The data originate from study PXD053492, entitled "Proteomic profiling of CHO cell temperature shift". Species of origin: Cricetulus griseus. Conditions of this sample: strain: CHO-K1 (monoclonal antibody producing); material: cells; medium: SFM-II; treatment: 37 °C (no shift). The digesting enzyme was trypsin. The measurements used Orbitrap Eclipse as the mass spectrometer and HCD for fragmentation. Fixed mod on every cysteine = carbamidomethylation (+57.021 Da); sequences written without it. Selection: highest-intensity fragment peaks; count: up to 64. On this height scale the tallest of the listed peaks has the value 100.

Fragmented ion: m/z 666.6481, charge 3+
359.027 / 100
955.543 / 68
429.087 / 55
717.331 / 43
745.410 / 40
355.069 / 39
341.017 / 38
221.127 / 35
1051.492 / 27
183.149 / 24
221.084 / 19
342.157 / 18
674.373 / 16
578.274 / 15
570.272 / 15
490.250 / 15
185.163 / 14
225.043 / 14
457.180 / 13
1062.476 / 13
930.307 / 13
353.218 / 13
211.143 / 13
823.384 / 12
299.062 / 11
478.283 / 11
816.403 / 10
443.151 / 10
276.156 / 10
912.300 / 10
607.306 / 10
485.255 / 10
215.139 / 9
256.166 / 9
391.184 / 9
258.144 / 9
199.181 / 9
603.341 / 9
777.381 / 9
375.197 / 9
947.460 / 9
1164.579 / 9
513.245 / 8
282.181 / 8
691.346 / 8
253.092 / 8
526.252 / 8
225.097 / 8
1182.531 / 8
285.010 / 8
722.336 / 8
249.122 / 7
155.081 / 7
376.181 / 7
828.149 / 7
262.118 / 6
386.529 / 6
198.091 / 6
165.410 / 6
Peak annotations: 342.157: y2 +HW, 457.180: y3 +D, 570.272: y4 +L, 717.331: y5 +F, 816.403: y6 +V, 947.460: y7 +M, 1062.476: y8 +D, 607.306: b5, 722.336: b6 +D, 823.384: b7 +T, 1051.492: b9 +LD, 526.252: b9^2, 1182.531: b10 +M, 375.197: b3-H2O, 376.181: b3-NH3, 513.245: int(FLDH)
Best match: TKYDVDTLDMVFLDHW
Confidence: 99%
Mods: none | Elemental formula: C92H132N20O28S | Precursor mass error: -0.8 ppm | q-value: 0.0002 | Measured neutral mass: 1996.922 Da | Residues whose order the peaks leave open: T1-V5, H15-W16